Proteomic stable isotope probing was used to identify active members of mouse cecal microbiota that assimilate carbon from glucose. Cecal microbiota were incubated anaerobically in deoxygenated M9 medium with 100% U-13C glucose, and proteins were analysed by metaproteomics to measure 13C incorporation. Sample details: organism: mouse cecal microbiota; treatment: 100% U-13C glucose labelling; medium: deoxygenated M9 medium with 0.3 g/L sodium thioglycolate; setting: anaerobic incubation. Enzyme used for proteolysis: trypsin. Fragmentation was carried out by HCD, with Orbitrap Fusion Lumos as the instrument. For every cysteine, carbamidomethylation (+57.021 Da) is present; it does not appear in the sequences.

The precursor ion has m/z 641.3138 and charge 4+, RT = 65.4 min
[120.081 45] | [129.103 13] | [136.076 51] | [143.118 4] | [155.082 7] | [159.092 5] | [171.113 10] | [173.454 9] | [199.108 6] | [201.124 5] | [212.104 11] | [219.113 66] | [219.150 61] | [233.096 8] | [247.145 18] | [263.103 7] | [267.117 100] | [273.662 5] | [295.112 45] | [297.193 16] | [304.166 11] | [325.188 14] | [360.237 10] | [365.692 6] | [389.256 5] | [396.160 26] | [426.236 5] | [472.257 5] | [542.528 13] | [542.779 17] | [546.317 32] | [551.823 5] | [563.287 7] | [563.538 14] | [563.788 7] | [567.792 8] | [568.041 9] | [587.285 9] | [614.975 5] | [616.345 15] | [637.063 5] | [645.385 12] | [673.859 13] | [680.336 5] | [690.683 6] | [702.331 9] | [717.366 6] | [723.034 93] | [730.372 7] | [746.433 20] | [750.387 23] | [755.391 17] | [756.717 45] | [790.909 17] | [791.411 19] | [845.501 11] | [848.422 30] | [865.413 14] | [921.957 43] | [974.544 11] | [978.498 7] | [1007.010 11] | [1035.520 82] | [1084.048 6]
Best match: YMTPGGIFDAYDEKEVTVWGRK
Est. probability: 99%
Modified residues: none; Molecular formula: C117H172N28O35S; Theoretical neutral mass: 2561.2261 Da; Error: +0.0 ppm; Intensity explained: 77%; Backbone bonds with an ion: 18 of 21; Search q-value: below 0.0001
Explained peaks: 120.081 Imm-F, 129.103 y(1)-H2O, 136.076 Imm-Y, 143.118 internal GI-CO, 155.082 internal PG, 159.092 Imm-W, 171.113 internal GI, 199.108 internal TP, 201.124 internal VT, 212.104 internal PGG, 233.096 internal MT, 263.103 internal FD, 267.117 a(2), 273.662 y(4) 2+, 295.112 b(2), 325.188 internal PGGI, 360.237 y(3), 396.160 b(3), 472.257 internal PGGIF, 542.528 y(19) 4+, 542.779 y(19) 4+ 13C, 546.317 y(4), 551.823 y(9) 2+, 567.792 y(20) 4+, 568.041 y(20) 4+ 13C, 587.285 internal PGGIFD, 614.975 y(15) 3+, 616.345 y(10) 2+, 637.063 prec-NH3 4+, 645.385 y(5), 673.859 y(11) 2+, 690.683 y(18) 3+, 702.331 b(7)-H2O, 723.034 y(19) 3+, 746.433 y(6), 755.391 y(12) 2+, 756.717 y(20) 3+, 790.909 y(13) 2+, 791.411 y(13) 2+ 13C, 845.501 y(7), 848.422 y(14) 2+, 921.957 y(15) 2+, 974.544 y(8), 978.498 y(16) 2+, 1007.010 y(17) 2+, 1035.520 y(18) 2+, 1084.048 y(19) 2+